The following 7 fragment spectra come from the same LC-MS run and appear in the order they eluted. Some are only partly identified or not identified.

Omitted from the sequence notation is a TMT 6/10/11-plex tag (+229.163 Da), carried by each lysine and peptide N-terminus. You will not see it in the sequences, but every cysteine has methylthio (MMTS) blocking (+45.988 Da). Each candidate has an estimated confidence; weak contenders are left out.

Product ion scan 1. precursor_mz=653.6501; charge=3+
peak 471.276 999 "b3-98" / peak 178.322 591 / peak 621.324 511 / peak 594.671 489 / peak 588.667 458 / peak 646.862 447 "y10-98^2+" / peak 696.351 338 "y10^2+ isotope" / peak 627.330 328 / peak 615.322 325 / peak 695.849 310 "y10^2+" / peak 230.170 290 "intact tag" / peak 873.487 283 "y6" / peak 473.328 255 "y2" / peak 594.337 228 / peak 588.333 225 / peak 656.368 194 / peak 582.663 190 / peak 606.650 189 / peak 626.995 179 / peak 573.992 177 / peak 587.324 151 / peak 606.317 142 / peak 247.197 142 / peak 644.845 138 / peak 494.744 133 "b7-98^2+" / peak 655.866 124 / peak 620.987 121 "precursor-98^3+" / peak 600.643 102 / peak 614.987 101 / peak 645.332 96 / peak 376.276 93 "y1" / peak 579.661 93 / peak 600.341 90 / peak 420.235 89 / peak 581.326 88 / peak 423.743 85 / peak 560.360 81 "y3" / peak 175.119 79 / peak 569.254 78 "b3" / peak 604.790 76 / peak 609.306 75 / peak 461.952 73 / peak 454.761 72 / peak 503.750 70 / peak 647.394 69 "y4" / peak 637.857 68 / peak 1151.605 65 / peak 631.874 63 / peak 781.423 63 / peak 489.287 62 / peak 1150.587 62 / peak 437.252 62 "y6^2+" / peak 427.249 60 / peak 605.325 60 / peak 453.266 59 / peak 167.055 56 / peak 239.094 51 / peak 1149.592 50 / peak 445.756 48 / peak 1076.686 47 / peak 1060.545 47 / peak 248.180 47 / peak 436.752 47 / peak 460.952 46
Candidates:
1. GTT[Phospho]PPRS[Phospho]PESSPK, probable, 85%
2. GT[Phospho]TPPRS[Phospho]PESSPK, outside chance, 10%
The site of the modification is ambiguous.
PTMs: phosphorylation on T3 and phosphorylation on S7; Formula: C72[13C]8H135N19[15N]2O31P2; Monoisotopic mass: 1957.9317 Da; Backbone bonds with an ion: 6 of 12; From protein: Junctophilin-1 (Jph1, Q9ET80)

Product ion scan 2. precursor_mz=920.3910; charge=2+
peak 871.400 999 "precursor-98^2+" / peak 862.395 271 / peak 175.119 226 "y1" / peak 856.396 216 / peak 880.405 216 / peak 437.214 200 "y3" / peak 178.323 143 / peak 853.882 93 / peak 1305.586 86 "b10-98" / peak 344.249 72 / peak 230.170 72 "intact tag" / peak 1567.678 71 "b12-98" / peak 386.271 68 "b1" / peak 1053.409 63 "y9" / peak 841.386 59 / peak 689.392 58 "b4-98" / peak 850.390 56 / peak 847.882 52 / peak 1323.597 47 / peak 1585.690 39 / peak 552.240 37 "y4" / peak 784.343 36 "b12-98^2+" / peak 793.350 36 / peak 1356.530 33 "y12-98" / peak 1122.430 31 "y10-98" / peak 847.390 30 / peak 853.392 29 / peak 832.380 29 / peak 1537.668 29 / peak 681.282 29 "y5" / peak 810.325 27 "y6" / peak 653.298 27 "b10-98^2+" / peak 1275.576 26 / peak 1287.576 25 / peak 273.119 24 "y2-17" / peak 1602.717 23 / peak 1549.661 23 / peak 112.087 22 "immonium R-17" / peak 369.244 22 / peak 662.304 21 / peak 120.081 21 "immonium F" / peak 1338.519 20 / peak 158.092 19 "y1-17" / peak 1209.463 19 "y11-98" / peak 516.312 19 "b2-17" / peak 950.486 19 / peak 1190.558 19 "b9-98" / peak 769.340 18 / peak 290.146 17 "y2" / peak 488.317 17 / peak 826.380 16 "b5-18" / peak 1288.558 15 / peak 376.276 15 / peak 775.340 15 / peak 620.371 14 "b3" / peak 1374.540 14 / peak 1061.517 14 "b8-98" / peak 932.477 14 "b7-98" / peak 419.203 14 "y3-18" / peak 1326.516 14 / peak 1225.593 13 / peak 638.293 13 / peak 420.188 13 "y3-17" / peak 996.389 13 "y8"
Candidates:
1. RFSS[Phospho]GGEEEDFDR, secure, 98%
PTMs: phosphorylation on S4; Formula: C71[13C]4H112N20[15N]O31P; Monoisotopic mass: 1838.7675 Da; Backbone bonds with an ion: 10 of 12; From protein: Actin-binding LIM protein 3 (Ablim3, Q69ZX8)

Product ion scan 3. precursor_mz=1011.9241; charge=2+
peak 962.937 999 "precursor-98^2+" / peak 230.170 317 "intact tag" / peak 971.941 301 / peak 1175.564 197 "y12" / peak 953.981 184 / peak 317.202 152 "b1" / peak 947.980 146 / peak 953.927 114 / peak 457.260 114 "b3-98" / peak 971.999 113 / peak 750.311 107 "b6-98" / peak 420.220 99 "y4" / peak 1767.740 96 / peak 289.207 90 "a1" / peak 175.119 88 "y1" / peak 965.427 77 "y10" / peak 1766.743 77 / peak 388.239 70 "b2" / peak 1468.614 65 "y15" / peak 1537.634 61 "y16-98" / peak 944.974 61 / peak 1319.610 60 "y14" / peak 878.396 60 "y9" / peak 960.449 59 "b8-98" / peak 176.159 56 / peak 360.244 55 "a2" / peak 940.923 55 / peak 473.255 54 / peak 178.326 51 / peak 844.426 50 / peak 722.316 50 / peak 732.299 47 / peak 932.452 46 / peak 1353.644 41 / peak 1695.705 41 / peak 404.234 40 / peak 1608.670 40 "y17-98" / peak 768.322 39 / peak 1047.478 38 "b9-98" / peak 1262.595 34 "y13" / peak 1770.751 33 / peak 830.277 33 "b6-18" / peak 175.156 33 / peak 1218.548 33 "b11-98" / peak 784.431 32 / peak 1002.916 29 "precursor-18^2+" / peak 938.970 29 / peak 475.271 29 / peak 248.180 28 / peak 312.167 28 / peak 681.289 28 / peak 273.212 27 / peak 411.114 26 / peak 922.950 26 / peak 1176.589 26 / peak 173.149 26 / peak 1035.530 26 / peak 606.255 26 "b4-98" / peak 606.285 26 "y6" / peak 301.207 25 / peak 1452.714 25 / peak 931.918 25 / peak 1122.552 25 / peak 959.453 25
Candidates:
1. SAS[Phospho]CGSPLSGNTGEGTSR, favoured, 80%
2. SASCGS[Phospho]PLSGNTGEGTSR, outside chance, 20%
The site of the modification is ambiguous.
From protein: Ral guanine nucleotide dissociation stimulator-like 2 (Rgl2, Q61193)

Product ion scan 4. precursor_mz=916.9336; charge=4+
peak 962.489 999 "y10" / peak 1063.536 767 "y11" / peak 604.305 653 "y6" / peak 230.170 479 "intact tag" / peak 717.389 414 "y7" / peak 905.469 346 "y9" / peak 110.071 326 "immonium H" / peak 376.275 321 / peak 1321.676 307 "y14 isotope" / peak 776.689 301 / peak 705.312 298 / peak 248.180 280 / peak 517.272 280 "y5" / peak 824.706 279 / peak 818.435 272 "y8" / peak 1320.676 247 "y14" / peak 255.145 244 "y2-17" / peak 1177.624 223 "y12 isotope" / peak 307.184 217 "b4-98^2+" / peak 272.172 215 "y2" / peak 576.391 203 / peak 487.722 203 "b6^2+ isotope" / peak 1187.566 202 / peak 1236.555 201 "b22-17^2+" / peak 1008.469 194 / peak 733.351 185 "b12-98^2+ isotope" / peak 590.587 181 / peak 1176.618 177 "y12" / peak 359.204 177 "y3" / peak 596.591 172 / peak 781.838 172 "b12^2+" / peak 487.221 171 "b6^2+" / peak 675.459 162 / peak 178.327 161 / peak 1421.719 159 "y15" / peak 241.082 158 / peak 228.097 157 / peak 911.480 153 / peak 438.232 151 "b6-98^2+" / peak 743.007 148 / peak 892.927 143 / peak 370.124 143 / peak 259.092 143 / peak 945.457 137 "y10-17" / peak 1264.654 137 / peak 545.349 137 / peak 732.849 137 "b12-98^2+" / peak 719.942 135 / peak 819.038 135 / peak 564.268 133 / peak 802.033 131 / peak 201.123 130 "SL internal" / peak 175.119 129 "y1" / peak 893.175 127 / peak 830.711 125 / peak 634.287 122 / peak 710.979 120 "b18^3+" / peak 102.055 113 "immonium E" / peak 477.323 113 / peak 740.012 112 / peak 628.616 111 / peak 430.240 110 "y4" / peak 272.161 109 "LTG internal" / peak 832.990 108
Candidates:
1. ARSS[Phospho]FDSSTAENHSLSGSLTGSLTGSTLSSASPR, uncertain, 60%
2. ARS[Phospho]SFDSSTAENHSLSGSLTGSLTGSTLSSASPR, outside chance, 35%
The site of the modification is ambiguous.
From protein: 5'-AMP-activated protein kinase catalytic subunit alpha-2 (Prkaa2, Q8BRK8)

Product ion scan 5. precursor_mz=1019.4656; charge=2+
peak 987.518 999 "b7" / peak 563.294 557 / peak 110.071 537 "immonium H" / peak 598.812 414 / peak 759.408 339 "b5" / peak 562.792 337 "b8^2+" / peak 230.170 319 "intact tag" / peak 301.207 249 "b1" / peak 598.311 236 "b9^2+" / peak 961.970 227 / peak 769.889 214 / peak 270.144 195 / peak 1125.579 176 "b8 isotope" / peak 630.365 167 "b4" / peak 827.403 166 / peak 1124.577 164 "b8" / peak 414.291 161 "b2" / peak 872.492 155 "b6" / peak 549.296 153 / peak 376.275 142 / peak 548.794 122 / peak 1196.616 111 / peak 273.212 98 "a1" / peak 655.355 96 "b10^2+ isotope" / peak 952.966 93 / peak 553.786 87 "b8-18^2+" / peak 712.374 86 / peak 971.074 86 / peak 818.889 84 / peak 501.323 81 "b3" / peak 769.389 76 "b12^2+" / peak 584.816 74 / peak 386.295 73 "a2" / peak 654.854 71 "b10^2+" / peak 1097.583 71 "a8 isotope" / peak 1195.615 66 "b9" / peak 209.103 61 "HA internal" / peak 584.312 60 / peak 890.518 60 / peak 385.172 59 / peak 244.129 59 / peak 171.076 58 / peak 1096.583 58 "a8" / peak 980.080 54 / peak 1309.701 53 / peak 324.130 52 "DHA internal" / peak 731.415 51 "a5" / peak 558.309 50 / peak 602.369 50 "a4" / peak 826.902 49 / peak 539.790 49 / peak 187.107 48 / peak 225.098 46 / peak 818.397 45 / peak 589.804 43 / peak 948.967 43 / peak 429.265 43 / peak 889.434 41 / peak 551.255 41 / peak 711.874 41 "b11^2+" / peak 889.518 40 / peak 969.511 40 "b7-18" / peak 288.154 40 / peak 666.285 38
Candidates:
1. AISEELDHALNDM[Oxidation]TSM[Oxidation], secure, 99%
PTMs: oxidation on M13 and oxidation on M16; Formula: C80[13C]4H137N20[15N]O33S2; Monoisotopic mass: 2036.9234 Da; Backbone bonds with an ion: 12 of 15; From protein: Tropomyosin 1, alpha (Tpm1, Q8BSH3)

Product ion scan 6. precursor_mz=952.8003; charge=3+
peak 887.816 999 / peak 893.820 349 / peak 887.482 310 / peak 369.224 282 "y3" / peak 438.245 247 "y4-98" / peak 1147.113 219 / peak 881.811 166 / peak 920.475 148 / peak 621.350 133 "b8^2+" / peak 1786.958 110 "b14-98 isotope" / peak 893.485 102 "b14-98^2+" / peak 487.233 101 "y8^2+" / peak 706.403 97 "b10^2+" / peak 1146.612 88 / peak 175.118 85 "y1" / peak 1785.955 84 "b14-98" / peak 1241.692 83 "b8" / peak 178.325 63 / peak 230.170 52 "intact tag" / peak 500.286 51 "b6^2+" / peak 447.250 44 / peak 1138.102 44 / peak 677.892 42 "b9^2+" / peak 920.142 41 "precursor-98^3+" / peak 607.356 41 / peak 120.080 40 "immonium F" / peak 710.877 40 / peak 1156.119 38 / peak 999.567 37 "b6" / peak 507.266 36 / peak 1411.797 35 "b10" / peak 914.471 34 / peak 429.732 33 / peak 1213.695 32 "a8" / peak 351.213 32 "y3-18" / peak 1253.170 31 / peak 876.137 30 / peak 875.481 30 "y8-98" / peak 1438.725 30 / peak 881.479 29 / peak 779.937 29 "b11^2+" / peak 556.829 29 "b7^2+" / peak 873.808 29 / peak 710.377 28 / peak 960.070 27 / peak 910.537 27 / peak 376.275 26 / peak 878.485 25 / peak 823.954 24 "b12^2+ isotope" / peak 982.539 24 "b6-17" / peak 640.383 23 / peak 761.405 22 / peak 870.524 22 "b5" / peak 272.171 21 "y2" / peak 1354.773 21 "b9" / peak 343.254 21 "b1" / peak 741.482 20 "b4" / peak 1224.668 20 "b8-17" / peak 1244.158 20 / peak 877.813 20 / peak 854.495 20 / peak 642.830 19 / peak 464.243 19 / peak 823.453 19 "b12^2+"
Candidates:
1. LRLEEELELGFSAS[Phospho]PPSRS[Phospho]PPR, probable, 90%
2. LRLEEELELGFSAS[Phospho]PPS[Phospho]RSPPR, outside chance, 10%
The site of the modification is ambiguous.
PTMs: phosphorylation on S14 and phosphorylation on S19; Formula: C116[13C]4H197N32[15N]O43P2; Monoisotopic mass: 2855.3823 Da; Backbone bonds with an ion: 14 of 21; From protein: Titin (Ttn, A2ASS6)

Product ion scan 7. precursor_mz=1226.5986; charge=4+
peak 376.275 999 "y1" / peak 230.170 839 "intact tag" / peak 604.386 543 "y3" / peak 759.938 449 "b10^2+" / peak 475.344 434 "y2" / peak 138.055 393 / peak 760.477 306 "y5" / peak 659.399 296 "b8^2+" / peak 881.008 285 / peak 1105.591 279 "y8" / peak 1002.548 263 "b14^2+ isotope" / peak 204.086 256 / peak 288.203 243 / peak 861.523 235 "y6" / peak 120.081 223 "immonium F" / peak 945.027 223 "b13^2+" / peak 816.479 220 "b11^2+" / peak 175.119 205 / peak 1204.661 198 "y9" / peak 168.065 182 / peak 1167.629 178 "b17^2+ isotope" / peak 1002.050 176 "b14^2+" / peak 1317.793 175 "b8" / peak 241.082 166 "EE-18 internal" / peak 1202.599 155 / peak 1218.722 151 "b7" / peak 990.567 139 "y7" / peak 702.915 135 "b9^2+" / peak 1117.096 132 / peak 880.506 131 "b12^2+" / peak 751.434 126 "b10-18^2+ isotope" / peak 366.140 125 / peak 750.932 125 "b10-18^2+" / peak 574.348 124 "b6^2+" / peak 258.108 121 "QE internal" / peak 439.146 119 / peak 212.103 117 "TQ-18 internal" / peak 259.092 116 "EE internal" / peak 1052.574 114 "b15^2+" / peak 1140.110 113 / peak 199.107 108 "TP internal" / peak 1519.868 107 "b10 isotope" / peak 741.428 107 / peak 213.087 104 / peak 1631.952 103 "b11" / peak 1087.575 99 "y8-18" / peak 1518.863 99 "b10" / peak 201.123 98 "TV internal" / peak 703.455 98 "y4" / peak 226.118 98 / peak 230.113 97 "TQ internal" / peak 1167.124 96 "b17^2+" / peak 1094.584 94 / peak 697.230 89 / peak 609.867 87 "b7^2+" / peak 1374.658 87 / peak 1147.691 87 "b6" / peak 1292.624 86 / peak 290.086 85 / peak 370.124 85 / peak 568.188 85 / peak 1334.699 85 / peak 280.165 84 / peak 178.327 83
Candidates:
1. FKVQGEAVSNIQENTQTPTVQEES[Phospho]EEEEVDETGVEVK, uncertain, 50%
2. FKVQGEAVSNIQENTQTPT[Phospho]VQEESEEEEVDETGVEVK, outside chance, 25%
3. FKVQGEAVSNIQENTQT[Phospho]PTVQEESEEEEVDETGVEVK, outside chance, 20%
The site of the modification is ambiguous.
From protein: Nascent polypeptide-associated complex subunit alpha (Naca, Q60817)

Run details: Organism: Mus musculus. Experimental condition: strain: C57BL/6J; material: quadriceps muscle; extract: TiO2 phosphopeptide enrichment (acetyl-lysine flow-through); sex: female; mixed groups: young, aged, aged + Corylin, pooled reference. enzyme=trypsin. The experiment used Orbitrap Fusion Lumos as its mass spectrometer.